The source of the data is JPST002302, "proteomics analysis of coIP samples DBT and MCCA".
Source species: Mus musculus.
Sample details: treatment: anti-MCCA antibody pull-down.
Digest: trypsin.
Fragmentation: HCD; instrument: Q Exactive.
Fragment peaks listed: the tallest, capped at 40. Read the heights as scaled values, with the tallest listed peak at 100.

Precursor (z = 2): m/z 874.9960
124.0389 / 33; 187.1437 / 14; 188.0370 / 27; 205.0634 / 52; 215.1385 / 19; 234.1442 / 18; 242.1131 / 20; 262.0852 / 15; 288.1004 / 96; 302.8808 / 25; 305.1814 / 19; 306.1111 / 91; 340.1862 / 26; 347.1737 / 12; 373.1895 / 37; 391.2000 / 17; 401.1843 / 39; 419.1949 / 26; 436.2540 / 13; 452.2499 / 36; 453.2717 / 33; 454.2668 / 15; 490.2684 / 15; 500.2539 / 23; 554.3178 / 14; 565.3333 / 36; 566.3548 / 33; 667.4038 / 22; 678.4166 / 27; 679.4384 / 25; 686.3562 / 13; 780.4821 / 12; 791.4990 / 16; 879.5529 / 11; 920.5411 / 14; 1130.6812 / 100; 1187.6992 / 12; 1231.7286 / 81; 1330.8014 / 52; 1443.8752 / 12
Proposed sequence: GM(+15.99)TLVTPLQ(+0.98)LLLFASK (0.99)
Calculated mass: 1747.9794 Da | Precursor mass error: -1.1 ppm | Intensity explained: 78% | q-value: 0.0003 | Protein: ATP-dependent RNA helicase A (Dhx9, O70133) | Residues: 1060-1075 | Organism: Mus musculus | Residues whose order the peaks leave open: G1-M2, P7-L8, S15-K16
Assigned peaks: 187.1437 is internal-TL-CO | 205.0634 is b2 | 215.1385 is internal-TL | 234.1442 is y2 | 242.1131 is b3-CH4SO | 288.1004 is b3-H2O | 305.1814 is y3 | 306.1111 is b3 | 340.1862 is internal-PLQ(+0.98) | 391.2000 is a4 | 401.1843 is b4-H2O | 419.1949 is b4 | 452.2499 is y4 | 453.2717 is internal-PLQ(+0.98)L | 454.2668 is b5-CH4SO | 500.2539 is b5-H2O | 565.3333 is y5 | 566.3548 is internal-PLQ(+0.98)LL | 678.4166 is y6 | 679.4384 is internal-PLQ(+0.98)LLL | 791.4990 is y7 | 920.5411 is y8 | 1130.6812 is y10 | 1231.7286 is y11 | 1330.8014 is y12 | 1443.8752 is y13